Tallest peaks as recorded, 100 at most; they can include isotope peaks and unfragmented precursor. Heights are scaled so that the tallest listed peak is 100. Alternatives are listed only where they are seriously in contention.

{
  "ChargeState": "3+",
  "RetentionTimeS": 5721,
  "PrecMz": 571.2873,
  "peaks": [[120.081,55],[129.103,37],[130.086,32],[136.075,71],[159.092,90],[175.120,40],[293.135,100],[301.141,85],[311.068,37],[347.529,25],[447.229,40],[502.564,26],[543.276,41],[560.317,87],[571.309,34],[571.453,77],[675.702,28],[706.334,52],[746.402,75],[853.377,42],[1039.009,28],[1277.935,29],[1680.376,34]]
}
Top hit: RPMSAYM(+15.99)LWLNASR
Reliability: 99%
Not ruled out: none close
PTMs: oxidation on M7
Mass error: +3.9 ppm
Measured neutral mass: 1710.840 Da
Stretches of unproven order: R1-A5, N11-S13
Peak assignments:
ion	m/z
Y immonium	136.075
W immonium	159.092
y1	175.120
y4	447.229
b5	543.276
y5	560.317
b6	706.334
y6	746.402
b7	853.377

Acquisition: The sample was taken from Homo sapiens. Digest: trypsin. The measurements used Q Exactive as the mass spectrometer and HCD for fragmentation.